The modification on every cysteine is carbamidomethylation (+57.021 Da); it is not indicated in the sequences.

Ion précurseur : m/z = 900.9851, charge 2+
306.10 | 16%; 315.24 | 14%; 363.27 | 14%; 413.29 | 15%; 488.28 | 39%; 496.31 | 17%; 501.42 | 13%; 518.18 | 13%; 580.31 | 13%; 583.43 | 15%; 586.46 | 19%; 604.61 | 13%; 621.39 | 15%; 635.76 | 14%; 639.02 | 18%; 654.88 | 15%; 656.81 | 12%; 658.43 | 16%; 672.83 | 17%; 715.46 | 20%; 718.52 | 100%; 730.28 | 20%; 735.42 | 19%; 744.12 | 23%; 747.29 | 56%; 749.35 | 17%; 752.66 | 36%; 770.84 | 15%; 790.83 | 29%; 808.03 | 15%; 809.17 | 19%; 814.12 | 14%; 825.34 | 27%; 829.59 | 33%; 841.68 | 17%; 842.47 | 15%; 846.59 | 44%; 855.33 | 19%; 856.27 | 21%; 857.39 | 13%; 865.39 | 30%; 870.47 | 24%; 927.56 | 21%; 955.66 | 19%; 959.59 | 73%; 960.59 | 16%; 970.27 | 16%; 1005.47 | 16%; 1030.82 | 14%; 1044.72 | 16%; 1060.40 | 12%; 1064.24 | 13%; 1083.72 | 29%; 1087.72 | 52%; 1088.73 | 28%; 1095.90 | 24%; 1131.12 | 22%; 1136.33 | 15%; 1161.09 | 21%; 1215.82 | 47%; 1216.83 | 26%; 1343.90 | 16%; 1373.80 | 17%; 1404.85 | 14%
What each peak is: {"y4": 488.28, "y6": 718.52, "y7": 846.59, "y8": 959.59, "y9": 1087.72, "y10": 1215.82, "y11": 1343.90, "y12²⁺": 752.66, "y13²⁺": 809.17, "b5": 586.46, "b8": 955.66, "b9": 1083.72, "y7-NH3": 829.59, "a8": 927.56, "y8 13C": 960.59, "y9 13C": 1088.73, "y10 13C": 1216.83}
Potential peptides:
1. LALCQQQLQTESLLR (99%)
Modified residues: only the fixed ones; Formula: C76H133N23O25S; Intensity explained: 42%; Bond coverage: 9 of 14; Protein: BRCT domain-containing protein (TCDM_08492, V5BGQ7); Observed mass: 1799.956 Da; Order not fixed by the main ion series: L1-A2, T10-E11, S12-R15

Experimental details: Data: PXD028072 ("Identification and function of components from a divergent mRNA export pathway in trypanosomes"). The sample comes from Trypanosoma cruzi Dm28c. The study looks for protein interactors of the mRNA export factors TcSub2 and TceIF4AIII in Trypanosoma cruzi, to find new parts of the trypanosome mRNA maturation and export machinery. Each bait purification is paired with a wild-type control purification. Proteolysis: trypsin. Spectra from LTQ Orbitrap XL ETD. Fragment tolerance: 0.5 m/z.